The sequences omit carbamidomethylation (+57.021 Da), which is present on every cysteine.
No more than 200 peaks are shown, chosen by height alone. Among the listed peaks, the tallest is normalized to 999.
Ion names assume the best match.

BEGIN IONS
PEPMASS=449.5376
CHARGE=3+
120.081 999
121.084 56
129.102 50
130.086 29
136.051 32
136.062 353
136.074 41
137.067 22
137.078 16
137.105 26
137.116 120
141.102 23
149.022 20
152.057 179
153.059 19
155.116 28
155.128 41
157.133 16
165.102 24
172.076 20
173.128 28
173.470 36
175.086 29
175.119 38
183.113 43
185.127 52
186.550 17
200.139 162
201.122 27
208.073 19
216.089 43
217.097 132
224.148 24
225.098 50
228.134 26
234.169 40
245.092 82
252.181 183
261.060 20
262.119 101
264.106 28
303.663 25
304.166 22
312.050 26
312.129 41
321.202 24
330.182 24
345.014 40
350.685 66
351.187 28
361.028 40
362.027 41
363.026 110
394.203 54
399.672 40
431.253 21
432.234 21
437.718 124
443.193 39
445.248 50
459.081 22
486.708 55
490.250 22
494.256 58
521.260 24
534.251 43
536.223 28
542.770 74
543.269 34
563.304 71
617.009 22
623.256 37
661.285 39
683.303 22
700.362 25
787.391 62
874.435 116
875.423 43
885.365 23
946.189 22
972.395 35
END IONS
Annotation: immonium F (120.081), immonium F 13C (121.084), y(1)-H2O (137.116), y(1) (155.128), int. IS-CO (173.128), int. IS-H2O (183.113), int. NI-CO (200.139), int. IS (201.122), int. SH (225.098), int. NI (228.134), y(2)-H2O (234.169), b(2)-NH3 (245.092), y(2) (252.181), b(2) (262.119), int. SSH (312.129), y(3)-H3PO4 (321.202), y(6)-H3PO4^2 (350.685), y(6)-H3PO4^2 13C (351.187), y(7)-H3PO4^2 (394.203), y(6)^2 (399.672), y(8)-H3PO4^2 (437.718), y(7)^2 (443.193), y(8)^2 (486.708), y(9)-H3PO4^2 (494.256), y(9)-H2O^2 (534.251), y(5)-H3PO4 (563.304), y(5) (661.285), y(6)-H3PO4 (700.362), y(7)-H3PO4 (787.391), y(8)-H3PO4 (874.435), y(7) (885.365), y(8) (972.395)
Candidates, best first: {"FNISSHNQS(ph)PK(+8)": 0.99}
Mods: phosphorylation on S9 and a heavy SILAC label on K11; Elemental formula: C48[13C]6H84N15[15N]2O21P; Calculated mass: 1345.5907 Da; Organism: Homo sapiens

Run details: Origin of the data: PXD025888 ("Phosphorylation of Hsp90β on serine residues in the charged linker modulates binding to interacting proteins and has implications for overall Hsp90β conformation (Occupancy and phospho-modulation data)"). Sample from Homo sapiens. Data acquired on Orbitrap Fusion.